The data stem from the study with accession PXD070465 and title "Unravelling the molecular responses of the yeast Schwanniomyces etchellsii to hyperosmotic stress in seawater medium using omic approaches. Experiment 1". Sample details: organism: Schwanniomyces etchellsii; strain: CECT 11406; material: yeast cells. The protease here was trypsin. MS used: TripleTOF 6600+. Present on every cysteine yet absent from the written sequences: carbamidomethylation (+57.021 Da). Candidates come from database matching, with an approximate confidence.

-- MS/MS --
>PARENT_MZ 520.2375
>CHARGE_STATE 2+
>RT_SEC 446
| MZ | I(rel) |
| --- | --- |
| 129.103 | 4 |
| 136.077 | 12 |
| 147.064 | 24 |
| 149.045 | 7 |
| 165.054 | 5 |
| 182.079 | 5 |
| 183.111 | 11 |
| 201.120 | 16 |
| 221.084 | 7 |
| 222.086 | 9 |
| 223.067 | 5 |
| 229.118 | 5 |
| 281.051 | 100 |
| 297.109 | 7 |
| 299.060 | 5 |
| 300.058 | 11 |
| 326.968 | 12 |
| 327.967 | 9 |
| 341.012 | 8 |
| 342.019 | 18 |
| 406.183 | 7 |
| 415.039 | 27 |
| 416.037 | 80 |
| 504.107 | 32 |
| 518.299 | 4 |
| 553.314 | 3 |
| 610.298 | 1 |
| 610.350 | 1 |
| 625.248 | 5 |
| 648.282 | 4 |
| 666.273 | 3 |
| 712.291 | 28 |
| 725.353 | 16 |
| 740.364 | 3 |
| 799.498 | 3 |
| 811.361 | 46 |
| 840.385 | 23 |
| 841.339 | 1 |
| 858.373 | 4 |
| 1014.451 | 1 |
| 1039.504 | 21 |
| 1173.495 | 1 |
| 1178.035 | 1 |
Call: EVVSRGDDY [0.99]
PTMs: none
Elemental formula: C43H66N12O18
Monoisotopic mass: 1038.4618 Da
Error: -1.3 ppm
Intensity explained: 29%
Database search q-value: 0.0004
Precursor neutral mass: 1038.460 Da
Ions assigned: 136.077: imm(Y); 182.079: y1+; 201.120: a2+; 229.118: b2+; 297.109: y2+; 406.183: y7++; 553.314: b5-H2O+; 625.248: y5+; 712.291: y6+; 725.353: b7-H2O+; 811.361: y7+; 840.385: b8-H2O+